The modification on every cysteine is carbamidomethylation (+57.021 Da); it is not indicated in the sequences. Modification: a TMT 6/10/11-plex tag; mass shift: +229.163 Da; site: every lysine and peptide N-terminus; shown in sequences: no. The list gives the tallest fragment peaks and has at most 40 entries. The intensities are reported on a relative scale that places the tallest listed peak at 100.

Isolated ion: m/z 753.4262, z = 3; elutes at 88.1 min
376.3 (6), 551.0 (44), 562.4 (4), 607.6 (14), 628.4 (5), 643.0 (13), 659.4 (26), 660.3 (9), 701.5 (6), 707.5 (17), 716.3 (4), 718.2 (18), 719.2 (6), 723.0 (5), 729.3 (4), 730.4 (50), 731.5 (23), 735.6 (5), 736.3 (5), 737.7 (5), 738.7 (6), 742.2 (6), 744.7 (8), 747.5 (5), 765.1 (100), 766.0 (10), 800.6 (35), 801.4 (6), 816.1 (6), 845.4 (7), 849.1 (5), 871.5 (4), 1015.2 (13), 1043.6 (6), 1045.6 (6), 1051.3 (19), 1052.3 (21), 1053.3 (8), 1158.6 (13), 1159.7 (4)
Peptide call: PATEKDLAEDAPWK (99%)
Modifications: only the fixed ones
Elemental formula: C94[13C]12H167N20[15N]3O30
Monoisotopic mass: 2257.2563 Da
Mass error: +0.2 ppm
Bond coverage: 9 of 13
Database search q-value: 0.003
Neutral mass: 2257.257 Da
Assignments: 376.3 (y1) | 551.0 (b6 2+) | 562.4 (y2) | 607.6 (b7 2+) | 643.0 (b8 2+) | 659.4 (y3) | 660.3 (y3 isotope) | 707.5 (b9 2+) | 730.4 (y4) | 731.5 (y4 isotope) | 747.5 (prec-H2O 3+) | 765.1 (b10 2+) | 800.6 (b11 2+) | 816.1 (y10 2+) | 845.4 (y5) | 849.1 (b12 2+) | 871.5 (y11-H2O 2+) | 1045.6 (y7) | 1158.6 (y8) | 1159.7 (y8 isotope)

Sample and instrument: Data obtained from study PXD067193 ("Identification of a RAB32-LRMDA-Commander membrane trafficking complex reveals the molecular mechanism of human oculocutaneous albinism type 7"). The biological source of the sample is Homo sapiens. Recorded for this sample: material: GFP-trap pulldown from cultured cells; treatment: GFP-trap pull-down; method: TMT 10plex, high-pH fractionated, SPS-MS3, Proteome Discoverer result file. Enzymatic digestion was performed using trypsin. Fragmentation: CID. Low-resolution MS/MS; allow 0.5 m/z on fragment masses.